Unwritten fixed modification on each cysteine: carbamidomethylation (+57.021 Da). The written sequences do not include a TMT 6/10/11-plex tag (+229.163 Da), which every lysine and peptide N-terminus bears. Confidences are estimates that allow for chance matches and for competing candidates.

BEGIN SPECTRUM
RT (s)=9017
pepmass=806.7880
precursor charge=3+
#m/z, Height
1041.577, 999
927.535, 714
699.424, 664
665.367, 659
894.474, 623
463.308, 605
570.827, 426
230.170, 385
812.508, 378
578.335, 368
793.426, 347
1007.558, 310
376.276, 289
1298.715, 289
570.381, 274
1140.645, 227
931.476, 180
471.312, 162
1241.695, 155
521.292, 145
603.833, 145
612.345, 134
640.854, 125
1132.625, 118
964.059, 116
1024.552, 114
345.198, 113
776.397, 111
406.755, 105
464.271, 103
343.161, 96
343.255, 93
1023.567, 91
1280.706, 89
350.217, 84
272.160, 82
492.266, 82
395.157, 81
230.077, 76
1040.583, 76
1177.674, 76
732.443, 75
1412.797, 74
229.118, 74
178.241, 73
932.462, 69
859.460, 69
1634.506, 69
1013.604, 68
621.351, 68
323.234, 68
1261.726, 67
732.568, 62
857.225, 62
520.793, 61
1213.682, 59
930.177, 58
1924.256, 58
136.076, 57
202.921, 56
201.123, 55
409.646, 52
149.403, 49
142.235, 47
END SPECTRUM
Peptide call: LQVELDNVTGLLTQSDSK
Certainty: confident
Mods: only the fixed ones; Monoisotopic mass: 2417.3419 Da; Cleavages seen: 17 of 17; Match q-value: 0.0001; Protein match: Myosin-9 (MYH9, A0ABI7YXZ1); Precursor neutral mass: 2417.342 Da
What each peak is: y1 (376.28); y2 (463.31); y3 (578.34); y4 (665.37); y5 (793.43); y6 (894.47); y7 (1007.56); b1 (343.26); b2 (471.31); b3 (570.38); b4 (699.42); b5 (812.51); b6 (927.54); b7 (1041.58); b8 (1140.65); b9 (1241.70); b10 (1298.72); y5-NH3 (776.40); b7-H2O (1023.57); b7-NH3 (1024.55); b10-H2O (1280.71); VT internal (201.12); VE internal (229.12); DN internal (230.08); TGL internal (272.16); LDN internal (343.16); tag ion (230.17)

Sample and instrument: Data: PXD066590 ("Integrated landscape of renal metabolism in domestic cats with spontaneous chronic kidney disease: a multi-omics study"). Sample species: Felis catus. Sample conditions: material: kidney medulla. Protease for the digest: trypsin. Acquisition was done on Orbitrap Fusion Lumos.